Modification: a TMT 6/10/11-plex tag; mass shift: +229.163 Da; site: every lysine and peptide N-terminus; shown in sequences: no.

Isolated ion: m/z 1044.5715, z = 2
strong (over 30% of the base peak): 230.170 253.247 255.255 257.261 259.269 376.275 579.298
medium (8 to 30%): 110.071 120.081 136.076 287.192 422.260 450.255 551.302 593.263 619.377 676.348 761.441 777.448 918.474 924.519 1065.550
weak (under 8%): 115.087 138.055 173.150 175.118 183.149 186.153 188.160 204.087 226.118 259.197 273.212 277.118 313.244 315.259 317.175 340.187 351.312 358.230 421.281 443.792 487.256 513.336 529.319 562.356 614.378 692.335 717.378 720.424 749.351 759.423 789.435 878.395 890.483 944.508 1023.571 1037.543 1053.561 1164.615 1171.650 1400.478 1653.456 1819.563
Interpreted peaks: 376.275 (y1 +K) | 562.356 (y2 +W) | 619.377 (y3 +G) | 720.424 (y4 +T) | 777.448 (y5 +G) | 924.519 (y6 +F) | 287.192 (b1 +G) | 450.255 (b2 +Y) | 579.298 (b3 +E) | 676.348 (b4 +P) | 789.435 (b5 +I) | 918.474 (b6 +E) | 1065.550 (b7 +F) | 1164.615 (b8 +V) | 259.197 (a1) | 422.260 (a2) | 551.302 (a3) | 761.441 (a5) | 890.483 (a6) | 340.187 (int. EPI) | 487.256 (int. PIEF) | 120.081 (immonium F) | 136.076 (immonium Y) | 230.170 (whole tag)
What it could be:
  GYEPIEFVFGTGWK: 90%
Chemical formula: C96[13C]8H148N18[15N]2O25 | Theoretical neutral mass: 2087.1134 Da | Precursor mass error: +7.2 ppm | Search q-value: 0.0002 | Precursor neutral mass: 2087.128 Da

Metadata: The sample material stems from Lathyrus oleraceus subsp. oleraceus. Sample conditions: material: seed protein isolate. Proteolysis: trypsin. Acquisition instrument: Q Exactive.